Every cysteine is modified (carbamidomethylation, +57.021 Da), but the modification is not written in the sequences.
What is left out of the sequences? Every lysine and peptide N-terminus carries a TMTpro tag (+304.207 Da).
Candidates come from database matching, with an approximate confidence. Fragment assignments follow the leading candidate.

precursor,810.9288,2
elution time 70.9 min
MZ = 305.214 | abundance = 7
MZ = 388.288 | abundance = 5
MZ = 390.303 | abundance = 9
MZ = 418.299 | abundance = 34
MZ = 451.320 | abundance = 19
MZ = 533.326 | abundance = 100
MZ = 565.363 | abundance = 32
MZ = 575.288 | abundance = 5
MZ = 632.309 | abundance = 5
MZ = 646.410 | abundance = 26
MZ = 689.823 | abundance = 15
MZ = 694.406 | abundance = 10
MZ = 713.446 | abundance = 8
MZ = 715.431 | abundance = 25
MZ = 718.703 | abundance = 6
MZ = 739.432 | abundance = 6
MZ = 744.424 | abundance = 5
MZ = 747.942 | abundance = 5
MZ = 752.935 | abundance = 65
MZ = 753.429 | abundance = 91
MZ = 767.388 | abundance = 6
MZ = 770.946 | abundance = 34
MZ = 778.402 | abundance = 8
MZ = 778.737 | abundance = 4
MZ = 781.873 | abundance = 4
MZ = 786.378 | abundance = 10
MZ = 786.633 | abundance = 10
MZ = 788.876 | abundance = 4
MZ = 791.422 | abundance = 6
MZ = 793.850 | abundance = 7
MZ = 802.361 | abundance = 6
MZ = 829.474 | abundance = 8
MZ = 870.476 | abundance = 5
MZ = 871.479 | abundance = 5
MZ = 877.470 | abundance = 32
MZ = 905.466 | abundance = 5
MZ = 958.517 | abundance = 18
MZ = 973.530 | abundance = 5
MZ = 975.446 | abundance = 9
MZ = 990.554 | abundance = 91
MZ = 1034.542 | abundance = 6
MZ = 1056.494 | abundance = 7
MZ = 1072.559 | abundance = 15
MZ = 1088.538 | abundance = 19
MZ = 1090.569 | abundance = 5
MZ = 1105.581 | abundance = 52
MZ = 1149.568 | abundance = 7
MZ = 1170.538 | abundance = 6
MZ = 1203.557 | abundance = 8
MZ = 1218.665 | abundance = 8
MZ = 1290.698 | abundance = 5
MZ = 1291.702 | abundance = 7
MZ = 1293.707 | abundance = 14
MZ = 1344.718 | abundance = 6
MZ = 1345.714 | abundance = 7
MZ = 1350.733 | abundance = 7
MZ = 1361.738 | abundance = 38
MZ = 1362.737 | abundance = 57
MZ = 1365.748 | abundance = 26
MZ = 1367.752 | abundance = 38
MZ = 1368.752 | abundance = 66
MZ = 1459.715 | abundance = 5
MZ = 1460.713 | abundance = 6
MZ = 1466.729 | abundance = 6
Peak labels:
b(2)	533.326
y(6)-H3PO4	990.554
y(7)-H3PO4	1105.581
b(1)	418.299
y(2)	565.363
y(5)-H3PO4	877.470
b(3)	646.410
b(4)-H3PO4	715.431
y(1)	451.320
y(6)	1088.538
b(6)-H3PO4	958.517
b(7)-H3PO4	1072.559
y(3)	694.406
a(1)	390.303
y(5)	975.446
y(7)	1203.557
b(5)-H3PO4	829.474
b(6)	1056.494
intact tag	305.214
y(4)-NH3	791.422
b(7)	1170.538
Suggested sequence: LDIS(ph)NENK
Assignment confidence: 0.99
Alternative assignments: none found
Theoretical neutral mass: 1619.8417 Da
Cleavages seen: 6 of 7
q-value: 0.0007
Taxon: Plasmodium falciparum
Precursor neutral mass: 1619.843 Da

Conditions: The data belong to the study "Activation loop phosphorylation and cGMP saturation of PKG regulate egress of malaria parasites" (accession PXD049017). Organism(s): Plasmodium falciparum 3D7. The sample: strain: 3D7; material: schizonts; treatment: compound 2 for 2 h then washout for 15 min; extract: phosphopeptides (SMOAC TiO2 and Fe-NTA), high pH reversed-phase fraction; tmt mix: PKG-GFP control, pkg T695A and pkg T695E lines (rapamycin treated), 3 biological x 2 technical replicates; fraction: 4. Digestion of the proteins employed trypsin. The instrument in this experiment was Orbitrap Eclipse; ions were fragmented by CID.